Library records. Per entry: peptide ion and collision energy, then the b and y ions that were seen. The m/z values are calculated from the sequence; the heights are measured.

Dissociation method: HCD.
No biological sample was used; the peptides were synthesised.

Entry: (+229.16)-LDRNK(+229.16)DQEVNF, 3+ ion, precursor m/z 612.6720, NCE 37
166.0863 238 y1
280.1292 174 y2
307.6948 79 b3^2
343.2543 63 b1
364.7163 32 b4^2
458.2812 397 b2
600.8587 999 b6^2
614.3823 32 b3
664.8880 111 b7^2
689.8674 190 y9^2
728.4252 32 b4
729.4092 745 b8^2
778.9435 127 b9^2
835.9650 238 b10^2
1222.6266 48 y8

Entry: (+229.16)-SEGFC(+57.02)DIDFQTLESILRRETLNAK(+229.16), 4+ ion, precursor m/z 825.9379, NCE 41
317.2022 110 b1
376.2757 779 y1
446.2448 200 b2
447.3128 200 y2
503.2663 470 b3
510.6490 110 y11^3
530.8193 100 y7^2
561.3558 180 y3
625.0405 40 y14^3
650.3347 509 b4
674.4398 90 y4
716.7495 370 y16^3
765.4699 120 y11^2
775.4875 130 y5
792.7864 150 y18^3
810.3654 150 b5
829.9912 110 y12^2
886.5332 130 y13^2
904.5301 100 y6
925.3923 999 b6
937.0571 140 y14^2
952.5023 60 y22^3
1001.0864 80 y15^2
1038.4763 100 b7
1074.6206 160 y16^2
1132.1340 70 y17^2
1153.5033 559 b8
1188.6760 60 y18^2
1300.5718 80 b9

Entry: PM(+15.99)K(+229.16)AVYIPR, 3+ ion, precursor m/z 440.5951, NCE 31
175.1190 150 y1
245.0954 160 b2
272.1717 170 y2
301.6803 400 b3^2
337.1989 300 b4^2
385.2558 80 y3
386.7331 60 b5^2
468.2647 10 b6^2
538.3449 839 y7^2
548.3191 999 y4
602.3533 20 b3
611.8626 330 y8^2
647.3875 370 y5
718.4246 340 y6

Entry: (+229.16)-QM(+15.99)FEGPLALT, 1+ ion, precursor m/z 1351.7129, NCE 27
358.2288 90 b1
505.2642 90 b2
514.3235 30 y5
571.3450 20 y6
652.3326 130 b3
700.3876 10 y7
781.3752 579 b4
838.3967 320 b5
847.4560 20 y8
935.4494 20 b6
994.4914 30 y9
1048.5334 380 b7
1119.5706 759 b8
1232.6547 999 b9

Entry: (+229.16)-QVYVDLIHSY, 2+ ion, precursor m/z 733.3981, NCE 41
182.0812 20 y1
269.1132 20 y2
358.2288 200 b1
406.1721 70 y3
457.2972 250 b2
620.3605 250 b3
719.4290 100 b4
834.4559 999 b5
947.5400 240 b6
1060.6240 50 b7

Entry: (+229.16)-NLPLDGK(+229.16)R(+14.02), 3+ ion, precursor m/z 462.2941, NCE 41
189.1346 440 y1
302.2106 999 y3^2
344.2131 729 b1
359.7241 40 y4^2
457.2972 679 b2
464.7925 170 y6^2
521.3345 50 y7^2
554.3500 30 b3
598.8738 20 b7^2
603.4139 60 y3
667.4340 40 b4
718.4409 10 y4
782.4610 150 b5
831.5250 10 y5
839.4824 20 b6
928.5778 80 y6

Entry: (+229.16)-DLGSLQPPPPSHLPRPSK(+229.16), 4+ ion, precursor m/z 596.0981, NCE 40
345.1971 300 b1
355.2240 30 y7^3
376.2757 350 y1
384.2346 10 y8^3
407.2608 80 y5^2
416.5856 50 y9^3
448.9365 100 y10^3
458.2812 160 b2
463.3078 70 y2
463.8029 50 y6^2
481.2874 20 y11^3
515.3027 410 b3
532.3323 50 y7^2
556.3245 30 y13^3
560.3605 200 y3
575.8483 90 y8^2
602.3347 999 b4
624.3747 519 y9^2
672.9011 659 y10^2
715.4188 220 b5
721.4275 190 y11^2
728.3933 20 b12^2
813.5144 140 y5
843.4774 150 b6
926.5984 40 y6
1150.6895 40 y8

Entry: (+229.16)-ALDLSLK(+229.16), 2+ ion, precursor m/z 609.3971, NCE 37
301.2073 440 b1
376.2757 390 y1
414.2914 210 b2
489.3598 190 y2
529.3184 999 b3
576.3918 320 y3
642.4024 250 b4
689.4759 609 y4
729.4344 300 b5
804.5028 290 y5
842.5185 140 b6
917.5869 270 y6